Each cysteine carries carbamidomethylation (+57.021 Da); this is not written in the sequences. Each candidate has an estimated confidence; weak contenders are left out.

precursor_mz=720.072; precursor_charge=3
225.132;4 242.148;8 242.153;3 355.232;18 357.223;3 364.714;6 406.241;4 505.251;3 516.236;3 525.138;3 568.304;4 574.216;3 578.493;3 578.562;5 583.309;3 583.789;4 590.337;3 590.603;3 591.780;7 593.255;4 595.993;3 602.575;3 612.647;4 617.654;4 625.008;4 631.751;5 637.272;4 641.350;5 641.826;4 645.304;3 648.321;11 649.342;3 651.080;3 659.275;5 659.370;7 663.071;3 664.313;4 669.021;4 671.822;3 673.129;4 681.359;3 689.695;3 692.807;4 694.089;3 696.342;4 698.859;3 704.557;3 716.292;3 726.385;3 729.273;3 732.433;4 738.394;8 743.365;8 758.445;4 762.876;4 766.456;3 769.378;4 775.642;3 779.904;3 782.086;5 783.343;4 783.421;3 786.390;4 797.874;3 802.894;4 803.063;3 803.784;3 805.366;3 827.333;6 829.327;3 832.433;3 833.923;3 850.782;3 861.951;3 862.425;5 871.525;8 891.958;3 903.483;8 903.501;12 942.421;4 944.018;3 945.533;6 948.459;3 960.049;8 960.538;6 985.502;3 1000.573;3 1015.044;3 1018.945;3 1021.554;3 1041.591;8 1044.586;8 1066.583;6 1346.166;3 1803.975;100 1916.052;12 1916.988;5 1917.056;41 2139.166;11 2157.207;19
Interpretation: IQIPEDIKEQLIVELYSK
Confidence in the match: tentative, 60%
Other contenders: -
Matched peaks:
242.148	b2
355.232	b3
583.309	int PEDIK
738.394	y6
1066.583	b9
1803.975	y15
1917.056	y16

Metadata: Organism(s): Chryseobacterium nematophagum. The sample: material: culture supernatant (secreted proteins); time: overnight culture; extract: TCA precipitation. The digestion used trypsin. The mass spectrometer was timsTOF HT.